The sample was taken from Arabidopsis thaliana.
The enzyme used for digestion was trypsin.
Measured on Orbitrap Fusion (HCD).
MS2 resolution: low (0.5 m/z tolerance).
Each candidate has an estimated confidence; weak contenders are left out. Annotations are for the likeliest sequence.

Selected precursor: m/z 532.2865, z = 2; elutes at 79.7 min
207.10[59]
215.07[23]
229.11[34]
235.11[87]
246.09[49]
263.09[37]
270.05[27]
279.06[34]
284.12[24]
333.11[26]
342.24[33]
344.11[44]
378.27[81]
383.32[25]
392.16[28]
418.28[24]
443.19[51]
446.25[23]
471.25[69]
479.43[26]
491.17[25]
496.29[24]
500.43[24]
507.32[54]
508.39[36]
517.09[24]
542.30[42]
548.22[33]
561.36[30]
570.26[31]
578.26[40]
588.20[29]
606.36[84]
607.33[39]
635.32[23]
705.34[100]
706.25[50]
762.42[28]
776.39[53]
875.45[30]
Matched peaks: {"246.09": "y3", "215.07": "b2", "443.19": "b4", "606.36": "b5", "705.34": "b6", "875.45": "b8", "588.20": "b5-H2O", "607.33": "b5 iso1", "706.25": "b6 iso1"}
Call: VDLDYVLGIG
Confidence in the match: very high, 99%
PTMs: none; Chemical formula: C49H78N10O16; Precursor mass error: -1.2 ppm; Peptide ends: one end was not made by the enzyme